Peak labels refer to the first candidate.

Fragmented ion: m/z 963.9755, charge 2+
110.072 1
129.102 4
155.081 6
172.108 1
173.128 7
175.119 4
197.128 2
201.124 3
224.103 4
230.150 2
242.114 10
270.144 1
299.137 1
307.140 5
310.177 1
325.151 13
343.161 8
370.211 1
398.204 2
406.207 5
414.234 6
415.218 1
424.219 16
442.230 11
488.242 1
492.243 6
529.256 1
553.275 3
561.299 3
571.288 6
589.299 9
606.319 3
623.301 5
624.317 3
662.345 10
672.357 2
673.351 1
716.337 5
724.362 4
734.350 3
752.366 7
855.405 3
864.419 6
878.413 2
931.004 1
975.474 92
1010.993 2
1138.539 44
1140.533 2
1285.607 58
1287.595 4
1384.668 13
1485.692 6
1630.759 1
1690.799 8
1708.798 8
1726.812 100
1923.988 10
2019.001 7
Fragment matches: 175.119 is y1 +R, 492.243 is y4 +STE, 662.345 is y6 +AV, 878.413 is y8 +TD, 975.474 is y9 +P, 488.242 is y9²⁺, 1138.539 is y10 +Y, 1285.607 is y11 +F, 1384.668 is y12 +V, 1726.812 is y16, 201.124 is b2 +SI, 442.230 is b5 +PGS, 734.350 is y13-H2O²⁺, 1708.798 is y16-H2O, 855.405 is y16-NH3²⁺, 424.219 is b5-H2O, 173.128 is a2, 414.234 is a5, 155.081 is internal PG, 224.103 is internal PGS-H2O, 242.114 is internal PGS, 343.161 is internal PGST, 589.299 is internal PGSTVF
Likeliest peptide: SIPGSTVFYPTDAVSTER - confident
Calculated monoisotopic mass: 1925.9371 Da | Error: -0.3 ppm | Share of listed intensity explained: 76% | Cleavages seen: 10 of 17 | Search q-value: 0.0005 | Order not shown by the fragments: S1-I2, P3-S5, T11-D12, A13-V14, S15-E17

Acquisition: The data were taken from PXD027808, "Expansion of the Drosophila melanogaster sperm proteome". The sample was obtained from Drosophila melanogaster. Proteomic analysis of sperm isolated from seminal vesicles of Drosophila melanogaster males to expand the sperm proteome. Sperm came from 7-day-old virgin and mated males, about 300 males pooled per replicate, with two biological replicates per condition planned. Sample details: strain: w1118; material: sperm from seminal vesicles; time: 7 days old; medium: cornmeal medium. The sample was digested using trypsin. Spectra from Q Exactive.